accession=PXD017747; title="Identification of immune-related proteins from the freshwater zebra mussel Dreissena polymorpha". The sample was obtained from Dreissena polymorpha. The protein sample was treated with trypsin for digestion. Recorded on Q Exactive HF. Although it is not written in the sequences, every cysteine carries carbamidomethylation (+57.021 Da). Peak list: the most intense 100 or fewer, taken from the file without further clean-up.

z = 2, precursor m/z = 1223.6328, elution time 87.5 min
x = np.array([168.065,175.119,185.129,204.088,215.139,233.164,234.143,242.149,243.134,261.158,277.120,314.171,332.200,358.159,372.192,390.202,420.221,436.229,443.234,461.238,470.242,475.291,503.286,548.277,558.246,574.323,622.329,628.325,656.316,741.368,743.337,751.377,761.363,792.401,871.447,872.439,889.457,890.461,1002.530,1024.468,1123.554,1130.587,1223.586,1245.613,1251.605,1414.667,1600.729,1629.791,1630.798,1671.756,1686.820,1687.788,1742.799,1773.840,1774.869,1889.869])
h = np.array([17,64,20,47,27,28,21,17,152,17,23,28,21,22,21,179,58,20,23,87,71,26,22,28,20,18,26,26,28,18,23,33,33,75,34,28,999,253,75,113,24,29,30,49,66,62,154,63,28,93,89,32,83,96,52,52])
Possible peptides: {"LEFIAVSGPTWDQLPPFQWSK": 0.90}
Mods: none
Monoisotopic mass: 2445.2369 Da
Precursor error: +5.8 ppm
Backbone bonds with an ion: 15 of 20
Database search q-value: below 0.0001
Source protein: Phospholipase B-like (DPMN_083818, A0A9D4BIT9)
Species: Dreissena polymorpha
Observed mass: 2445.251 Da
Order not fixed by the main ion series: L1-E2, P9-W11, P16-F17, S20-K21
Matched peaks:
234.143  y2+
420.221  y3+
548.277  y4+
792.401  y6+
889.457  y7+
1002.530  y8+
1130.587  y9+
1245.613  y10+
1629.791  y13+
1686.820  y14+
1773.840  y15+
243.134  b2+
390.202  b3+
503.286  b4+
574.323  b5+
871.447  y7-H2O+
872.439  y7-NH3+
1414.667  y11-NH3+
372.192  b3-H2O+
215.139  a2+
475.291  a4+
185.129  internal-IA
233.164  internal-FI-CO
242.149  internal-QL
261.158  internal-FI
461.238  internal-EFIA
656.316  internal-PPFQW
890.461  y7+ 13C
1630.798  y13+ 13C
Likely co-fragmented peptide: EADELFAAGEYQVGTDESVFNR [z=2] - y1+ 175.119, y3+ 436.229, y5+ 622.329, y9+ 1024.468, y15+ 1671.756, y16+ 1742.799